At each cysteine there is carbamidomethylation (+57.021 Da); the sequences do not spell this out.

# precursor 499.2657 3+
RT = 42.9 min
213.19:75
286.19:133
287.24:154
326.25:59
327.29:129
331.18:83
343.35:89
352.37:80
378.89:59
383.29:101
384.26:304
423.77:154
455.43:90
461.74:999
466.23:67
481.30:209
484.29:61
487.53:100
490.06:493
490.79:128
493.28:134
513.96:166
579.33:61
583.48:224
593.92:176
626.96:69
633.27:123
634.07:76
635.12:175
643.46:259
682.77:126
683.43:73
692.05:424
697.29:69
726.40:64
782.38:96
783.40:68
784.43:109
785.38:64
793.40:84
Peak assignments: 331.18 [y3]; 352.37 [y6 2+]; 513.96 [y9 2+]; 593.92 [y10 2+]; 643.46 [y11 2+]; 692.05 [y12 2+]; 793.40 [b7]; 583.48 [b10 2+]; 343.35 [y6-H2O 2+ or y9 3+]; 461.74 [b8 2+ or y12 3+]; 682.77 [b12 2+ or y12-H2O 2+]; 493.28 [precursor-H2O 3+]
Call: LPVCPPEEKDAKL (confidence 0.99)
Modifications: only the fixed ones
Molecular formula: C66H110N16O21S
Calculated mass: 1494.7752 Da
Mass error: +0.0 ppm
Matched intensity: 46%
Bonds covered: 6 of 12
Precursor neutral mass: 1494.775 Da
Order not shown by the fragments: P5-E7, E8-D10, A11-L13

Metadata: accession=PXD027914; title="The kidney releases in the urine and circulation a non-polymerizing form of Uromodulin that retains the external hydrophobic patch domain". Organism(s): Homo sapiens. Experimental condition: method: Orbitrap Fusion Lumos, chymotrypsin digest, CID. Protein digestion was performed with chymotrypsin. Precursors were fragmented using CID. Low-resolution MS/MS; allow 0.5 m/z on fragment masses.